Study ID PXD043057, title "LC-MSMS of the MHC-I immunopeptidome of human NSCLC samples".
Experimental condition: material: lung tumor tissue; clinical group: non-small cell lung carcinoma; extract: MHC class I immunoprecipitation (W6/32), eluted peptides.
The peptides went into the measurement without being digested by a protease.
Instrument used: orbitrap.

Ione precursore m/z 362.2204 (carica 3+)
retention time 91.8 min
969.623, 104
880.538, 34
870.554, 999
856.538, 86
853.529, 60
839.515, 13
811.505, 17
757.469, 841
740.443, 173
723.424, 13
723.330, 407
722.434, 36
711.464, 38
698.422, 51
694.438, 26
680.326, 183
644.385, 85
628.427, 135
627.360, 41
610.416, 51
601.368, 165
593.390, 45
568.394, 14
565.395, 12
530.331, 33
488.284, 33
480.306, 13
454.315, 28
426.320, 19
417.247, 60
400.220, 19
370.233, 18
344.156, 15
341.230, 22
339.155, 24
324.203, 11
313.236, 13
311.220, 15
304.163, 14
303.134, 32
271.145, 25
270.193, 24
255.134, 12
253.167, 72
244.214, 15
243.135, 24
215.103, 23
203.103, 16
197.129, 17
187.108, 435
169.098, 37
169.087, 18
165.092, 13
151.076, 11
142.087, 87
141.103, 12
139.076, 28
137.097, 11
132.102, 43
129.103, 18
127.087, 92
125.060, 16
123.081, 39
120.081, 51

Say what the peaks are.
132.10 [y1]; 187.11 [a2]; 215.10 [b2]; 243.14 [y2-H2O]; 270.19 [internal IR]; 341.23 [internal IRA]; 370.23 [y6-H2O^2]; 400.22 [y3-NH3]; 417.25 [y3]; 454.32 [internal IRAI]; 530.33 [y4]; 601.37 [y5]; 740.44 [y6-NH3]; 757.47 [y6]; 853.53 [y7-NH3]; 870.55 [y7]; 969.62 [y8]

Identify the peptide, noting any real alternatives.
DVIRAIREL
ID confidence: very high

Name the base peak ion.
What appears at m/z 870.554 is y7, namely the last 7 residues (IRAIREL), charge 1+.